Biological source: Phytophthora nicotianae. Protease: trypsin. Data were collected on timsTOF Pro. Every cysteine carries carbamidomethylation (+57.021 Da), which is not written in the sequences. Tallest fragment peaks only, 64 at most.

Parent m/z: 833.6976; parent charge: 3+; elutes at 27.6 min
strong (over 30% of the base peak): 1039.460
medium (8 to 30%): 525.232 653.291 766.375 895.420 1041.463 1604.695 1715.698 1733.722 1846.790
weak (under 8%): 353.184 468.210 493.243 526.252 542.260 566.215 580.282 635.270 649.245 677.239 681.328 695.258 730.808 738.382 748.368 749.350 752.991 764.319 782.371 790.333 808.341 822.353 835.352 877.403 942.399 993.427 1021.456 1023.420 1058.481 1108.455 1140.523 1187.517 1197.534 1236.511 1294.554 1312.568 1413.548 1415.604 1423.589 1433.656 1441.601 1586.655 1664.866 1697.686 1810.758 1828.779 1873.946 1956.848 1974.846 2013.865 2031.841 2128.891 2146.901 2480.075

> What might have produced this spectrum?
{"[Gln->pyro-Glu]-QLQDGQIEYEDGTPCTTSQM[Oxidation]AK": 0.99}

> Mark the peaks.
{"y9": 1039.460, "b6": 653.291, "b7": 766.375, "y16": 1846.790, "b8": 895.420, "y15-H2O": 1715.698, "b9-NH3": 1041.463, "y15": 1733.722, "b5": 525.232, "y16-H2O": 1828.779, "b4": 468.210, "y13": 1441.601, "y7": 782.371, "y19-H2O": 2128.891, "y19": 2146.901, "b9": 1058.481, "b3": 353.184, "y18-H2O": 2013.865, "y14-H2O": 1586.655, "y6": 681.328, "y8": 942.399, "y12": 1312.568, "b7-NH3": 749.350, "y5": 580.282, "y17-H2O": 1956.848, "y11": 1197.534, "y13-H2O": 1423.589, "y9-H2O": 1021.456, "b10": 1187.517, "y4": 493.243, "b7-H2O": 748.368, "a7": 738.382, "y12-H2O": 1294.554, "y17": 1974.846, "b8-H2O": 877.403}

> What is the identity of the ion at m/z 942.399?
m/z 942.399 is assigned as y8, that is, the last 8 residues (CTTSQMAK), charge 1+.

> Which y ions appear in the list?
y4, y5, y6, y7, y8, y9, y11, y12, y13, y15, y16, y17 and y19.

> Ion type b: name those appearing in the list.
b3, b4, b5, b6, b7, b8, b9 and b10.